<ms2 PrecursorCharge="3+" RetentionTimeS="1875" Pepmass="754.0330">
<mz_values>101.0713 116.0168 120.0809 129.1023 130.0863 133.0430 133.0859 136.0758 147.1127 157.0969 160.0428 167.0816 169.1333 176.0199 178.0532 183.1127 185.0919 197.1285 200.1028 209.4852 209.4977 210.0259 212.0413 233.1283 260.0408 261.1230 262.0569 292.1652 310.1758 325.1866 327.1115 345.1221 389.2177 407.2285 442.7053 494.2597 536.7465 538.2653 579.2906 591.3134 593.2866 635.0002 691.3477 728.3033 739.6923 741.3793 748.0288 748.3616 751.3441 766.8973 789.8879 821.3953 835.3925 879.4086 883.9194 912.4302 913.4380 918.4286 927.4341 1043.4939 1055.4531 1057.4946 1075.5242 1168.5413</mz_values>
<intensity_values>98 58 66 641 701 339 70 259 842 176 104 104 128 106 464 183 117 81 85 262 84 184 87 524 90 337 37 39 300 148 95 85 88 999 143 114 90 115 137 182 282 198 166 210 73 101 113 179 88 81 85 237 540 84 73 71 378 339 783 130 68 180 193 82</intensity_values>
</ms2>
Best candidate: C[Pyro-carbamidomethyl]VDRVDRSTIPVQC[Carbamidomethyl]PSPYK, probability 70% or something else, probability 30%
Observed mass: 2259.077 Da
Matched peaks:
* 101.07 = Q immonium
* 116.02 = a1
* 129.10 = y1-H2O
* 130.09 = y1-NH3
* 133.04 = C(cam) immonium
* 136.08 = Y immonium
* 147.11 = y1
* 157.10 = internal-PS-CO
* 167.08 = internal-PS-H2O
* 169.13 = internal-PV-CO
* 185.09 = internal-PS
* 197.13 = internal-PV
* 233.13 = internal-PY-CO
* 261.12 = internal-PY
* 292.17 = y2-H2O
* 310.18 = y2
* 325.19 = internal-PVQ
* 327.11 = internal-C[Carbamidomethyl]PS-H2O
* 345.12 = internal-C[Carbamidomethyl]PS
* 389.22 = y3-H2O
* 407.23 = y3
* 442.71 = b7²⁺
* 494.26 = y4
* 536.75 = b9²⁺
* 538.27 = y9²⁺
* 591.31 = y5
* 593.29 = b10²⁺
* 635.00 = y16³⁺
* 691.35 = b12²⁺
* 728.30 = b6
* 748.03 = prec-H2O³⁺
* 748.36 = prec-NH3³⁺
* 751.34 = y6
* 766.90 = y13²⁺
* 835.39 = b14²⁺
* 879.41 = y7
* 883.92 = b15²⁺
* 918.43 = b16-H2O²⁺
* 927.43 = b16²⁺
* 1055.45 = b9-NH3
* 1057.49 = b18²⁺
* 1075.52 = y9
* 1168.54 = b10-NH3

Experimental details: Organism(s): Macrostomum lignano. Sample conditions: strain: DV1; material: adhesive footprints. Peptides were generated by digestion with trypsin. MS instrument: Q Exactive | fragmentation: HCD.